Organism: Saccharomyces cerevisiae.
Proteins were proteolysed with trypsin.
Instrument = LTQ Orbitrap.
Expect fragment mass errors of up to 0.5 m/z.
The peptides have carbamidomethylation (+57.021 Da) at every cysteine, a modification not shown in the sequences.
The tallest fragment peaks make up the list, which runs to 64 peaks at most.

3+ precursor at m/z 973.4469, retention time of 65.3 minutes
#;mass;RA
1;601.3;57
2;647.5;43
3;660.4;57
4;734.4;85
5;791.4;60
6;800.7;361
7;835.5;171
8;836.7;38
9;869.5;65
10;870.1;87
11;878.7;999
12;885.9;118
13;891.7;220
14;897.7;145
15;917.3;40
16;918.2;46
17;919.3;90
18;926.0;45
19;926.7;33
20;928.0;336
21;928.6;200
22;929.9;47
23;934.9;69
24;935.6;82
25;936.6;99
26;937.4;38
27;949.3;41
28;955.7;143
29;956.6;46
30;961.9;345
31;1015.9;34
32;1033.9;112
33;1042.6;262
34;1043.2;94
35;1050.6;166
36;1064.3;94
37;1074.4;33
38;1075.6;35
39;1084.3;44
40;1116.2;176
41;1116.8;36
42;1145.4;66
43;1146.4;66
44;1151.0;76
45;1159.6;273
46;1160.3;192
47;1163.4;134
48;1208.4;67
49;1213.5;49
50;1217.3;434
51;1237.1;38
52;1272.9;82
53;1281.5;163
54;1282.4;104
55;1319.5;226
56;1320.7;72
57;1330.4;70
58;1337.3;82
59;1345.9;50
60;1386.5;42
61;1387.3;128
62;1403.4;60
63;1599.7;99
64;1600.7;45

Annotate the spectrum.
647.5 -> y6, 734.4 -> y7 +S, 835.5 -> y8 +T, 936.6 -> y9 +T, 1050.6 -> y10 +N, 1213.5 -> y11 +Y, 1599.7 -> y15, 800.7 -> y15++, 878.7 -> y16++ +R, 928.0 -> y17++ +V, 1116.2 -> y20++ +FND, 1159.6 -> y21++ +S, 1217.3 -> y22++ +D, 1281.5 -> y23++ +E, 1345.9 -> y24++ +Q, 897.7 -> y24+++, 1403.4 -> y25++ +D, 601.3 -> b5, 949.3 -> b8 +SFN, 1064.3 -> b9 +D, 1163.4 -> b10 +V, 1319.5 -> b11 +R, 934.9 -> b16++, 1237.1 -> b22++, 1330.4 -> b24++ +SV, 1386.5 -> b25++ +I, 791.4 -> y15-H2O++, 869.5 -> y16-H2O++, 1145.4 -> b10-H2O, 926.0 -> b16-H2O++, 1042.6 -> b18++ or y19++, 836.7 -> y8 isotope, 937.4 -> y9 isotope, 1320.7 -> b11 isotope

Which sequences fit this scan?
IDQEDSFNDVRPDSSYNTTSSNSVIK (prob. 99%)

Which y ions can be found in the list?
y6, y7, y8, y9, y10, y11, y15, y16, y17, y20, y21, y22, y23, y24 and y25.